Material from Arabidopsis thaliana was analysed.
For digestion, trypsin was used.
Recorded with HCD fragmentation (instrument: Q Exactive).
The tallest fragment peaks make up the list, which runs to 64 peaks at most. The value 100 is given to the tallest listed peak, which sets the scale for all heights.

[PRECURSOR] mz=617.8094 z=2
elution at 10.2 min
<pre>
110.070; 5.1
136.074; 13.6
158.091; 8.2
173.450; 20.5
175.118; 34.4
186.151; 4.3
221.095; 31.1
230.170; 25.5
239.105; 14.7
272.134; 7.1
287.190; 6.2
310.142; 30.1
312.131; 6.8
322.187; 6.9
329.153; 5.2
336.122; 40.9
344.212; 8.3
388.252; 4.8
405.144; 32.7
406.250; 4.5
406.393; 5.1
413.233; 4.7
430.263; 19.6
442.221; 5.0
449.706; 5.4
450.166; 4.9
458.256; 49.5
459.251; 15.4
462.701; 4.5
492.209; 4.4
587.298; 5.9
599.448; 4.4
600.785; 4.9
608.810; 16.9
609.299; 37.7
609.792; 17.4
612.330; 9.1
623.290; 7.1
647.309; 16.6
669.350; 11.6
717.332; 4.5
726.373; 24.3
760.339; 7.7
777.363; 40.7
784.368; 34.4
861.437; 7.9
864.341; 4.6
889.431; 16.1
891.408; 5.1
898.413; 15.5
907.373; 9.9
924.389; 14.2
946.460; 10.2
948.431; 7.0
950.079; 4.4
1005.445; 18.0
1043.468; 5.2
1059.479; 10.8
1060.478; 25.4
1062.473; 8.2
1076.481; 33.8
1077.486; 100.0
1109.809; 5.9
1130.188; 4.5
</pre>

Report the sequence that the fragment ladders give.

For precursor m/z 617.8094 and charge 2+: neutral mass 1233.604 Da.

For the y series, read from the C-terminus and start from water plus a proton (19.018):
y1 175.118: +156.100 = R
y(n) 623.290: +448.172 = an unassigned stretch
y(n) 777.363: +154.073 = perhaps G + P (order unknown)
y(n) 891.408: +114.045 = N
y(n) 948.431: +57.023 = G
Whole peptide (MH+) minus the last y ion: 286.18 = G with the terminal +229.16

b ladder, read from the N-terminal end, beginning with a proton (1.007):
b1 287.190: +286.183 = G with the terminal +229.16
b2 344.212: +57.022 = G
b3 458.256: +114.044 = N
b5 612.330: +154.074 = perhaps G + P (order unknown)
b6 669.350: +57.020 = G
b7 726.373: +57.023 = G
b8 889.431: +163.058 = Y
b9 946.460: +57.029 = G
What remains between the final b ion and the whole peptide (MH+, less water)? 270.14 = perhaps N + R (order unknown)

From b 946.460, y 175.118 and the neutral mass: 114.04 = N

That gives (+229.16)-GGN[154.074 Da]GGYGNR; these steps do not settle the rest.

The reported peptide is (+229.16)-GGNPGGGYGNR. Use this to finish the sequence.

154.074 = PG (calculated 154.074)
The whole peptide comes to 1233.605 Da, against 1233.604 measured.

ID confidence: 0.99
Peak labels: Y immonium (136.07), y_1-NH3 (158.09), y_1 (175.12), whole tag (230.17), y_2-NH3 (272.13), b_1 (287.19), y_3-NH3 (329.15), b_2 (344.21), a_3 (430.26), b_3 (458.26), parent-H2O(2+) (608.81), parent-NH3(2+) (609.30), b_5 (612.33), y_6 (623.29), b_6 (669.35), b_7 (726.37), y_8-NH3 (760.34), y_8 (777.36), a_8 (861.44), b_8 (889.43), y_9 (891.41), b_9 (946.46), y_10 (948.43), b_10-NH3 (1043.47)